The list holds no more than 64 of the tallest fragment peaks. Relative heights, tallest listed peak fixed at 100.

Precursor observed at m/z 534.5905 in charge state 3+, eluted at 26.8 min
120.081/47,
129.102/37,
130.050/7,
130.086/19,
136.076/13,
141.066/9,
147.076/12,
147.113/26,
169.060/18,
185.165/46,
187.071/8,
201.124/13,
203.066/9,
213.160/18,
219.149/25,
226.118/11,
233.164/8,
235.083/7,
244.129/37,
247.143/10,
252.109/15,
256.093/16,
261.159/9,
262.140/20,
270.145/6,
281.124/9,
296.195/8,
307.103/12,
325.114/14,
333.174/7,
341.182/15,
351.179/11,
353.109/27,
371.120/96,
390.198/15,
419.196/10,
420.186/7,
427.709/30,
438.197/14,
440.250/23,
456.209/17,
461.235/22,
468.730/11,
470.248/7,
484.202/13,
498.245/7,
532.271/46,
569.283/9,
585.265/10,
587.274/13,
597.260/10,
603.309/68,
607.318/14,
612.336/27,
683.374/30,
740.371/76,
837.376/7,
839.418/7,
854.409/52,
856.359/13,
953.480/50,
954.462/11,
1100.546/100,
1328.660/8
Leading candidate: EGSDLFVNHAAAGADK
Reliability: 99%
Mods: none
Chemical formula: C68H104N20O25
Calculated monoisotopic mass: 1600.7481 Da
Bond coverage: 14 of 15
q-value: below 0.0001
Protein: alpha-1,3-glucan synthase (SMACR_05986, A0A8S8ZUS7)
Position in protein: 856-871
Taxon: Sordaria macrospora
Precursor neutral mass: 1600.750 Da
Stretches of unproven order: E1-G2
Explained peaks:
mz,ion
120.081,F immonium
129.102,y1-H2O
130.086,y1-NH3
147.113,y1
169.060,b2-H2O
187.071,b2
203.066,internal-SD
219.149,internal-FV-CO
233.164,internal-LF-CO
244.129,y2-H2O
247.143,internal-FV
252.109,internal-NH
256.093,b3-H2O
261.159,internal-LF
262.140,y2
333.174,y3
351.179,internal-VNH
371.120,b4-H2O
390.198,y4
419.196,y9-NH3++
427.709,y9++
461.235,y5
468.730,y10-NH3++
484.202,b5-H2O
498.245,internal-FVNH
532.271,y6
603.309,y7
607.318,y12++
740.371,y8
837.376,y9-NH3
854.409,y9
953.480,y10
1100.546,y11
1328.660,y13

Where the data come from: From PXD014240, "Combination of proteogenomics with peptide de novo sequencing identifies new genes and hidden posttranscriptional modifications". The sample was prepared from Sordaria macrospora. Experimental condition: strain: R19027 (wild type); genotype: wild type; genome: PRJNA391581; material: mycelium; time: 7 days; medium: BMM liquid medium; method: trypsin digestion, pH 8. Proteolytic enzyme: trypsin.